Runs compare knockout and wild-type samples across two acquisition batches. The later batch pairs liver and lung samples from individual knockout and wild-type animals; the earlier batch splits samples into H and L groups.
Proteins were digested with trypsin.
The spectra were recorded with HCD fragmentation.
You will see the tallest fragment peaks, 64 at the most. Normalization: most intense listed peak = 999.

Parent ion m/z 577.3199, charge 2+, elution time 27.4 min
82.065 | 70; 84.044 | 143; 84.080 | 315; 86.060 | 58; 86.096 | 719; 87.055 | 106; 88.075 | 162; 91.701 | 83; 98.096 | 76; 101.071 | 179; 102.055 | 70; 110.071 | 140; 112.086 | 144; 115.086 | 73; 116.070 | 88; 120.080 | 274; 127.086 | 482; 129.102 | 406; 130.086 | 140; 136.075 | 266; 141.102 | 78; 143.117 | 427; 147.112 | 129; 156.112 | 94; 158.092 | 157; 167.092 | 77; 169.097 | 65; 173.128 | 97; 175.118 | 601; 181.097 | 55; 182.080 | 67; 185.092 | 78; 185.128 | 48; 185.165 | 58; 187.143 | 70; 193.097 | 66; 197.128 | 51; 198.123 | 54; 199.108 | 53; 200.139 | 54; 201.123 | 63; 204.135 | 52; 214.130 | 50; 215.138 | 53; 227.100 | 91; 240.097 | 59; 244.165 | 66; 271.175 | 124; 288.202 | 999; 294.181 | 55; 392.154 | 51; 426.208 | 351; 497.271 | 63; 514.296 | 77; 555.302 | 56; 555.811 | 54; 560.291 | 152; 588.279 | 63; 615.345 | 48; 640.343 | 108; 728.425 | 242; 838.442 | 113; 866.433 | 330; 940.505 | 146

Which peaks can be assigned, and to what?
ion	m/z
y2	288.202
immonium L/I	86.096
y1	175.118
b3	426.208
b7	866.433
y6	728.425
y1-NH3	158.092
y8	940.505
immonium R-NH3	112.086
immonium E-H2O	84.044
y2-NH3	271.175
a7	838.442
b5	640.343
int PE	227.100
y4	514.296
int IT-CO	187.143
immonium E	102.055
y4-NH3	497.271
int TP-H2O	181.097
int TP	199.108
int IT	215.138
int IT-H2O	197.128
b1	214.130
y5	615.345

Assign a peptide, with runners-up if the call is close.
[+57.0215]-RPDITPELR (prob. 85%); anything else (prob. 15%)

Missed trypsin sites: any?
None present.

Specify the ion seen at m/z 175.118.
The signal at m/z 175.118 is annotated y1: the last residue (R), charge 1+.

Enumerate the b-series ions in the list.
b1, b3, b5 and b7.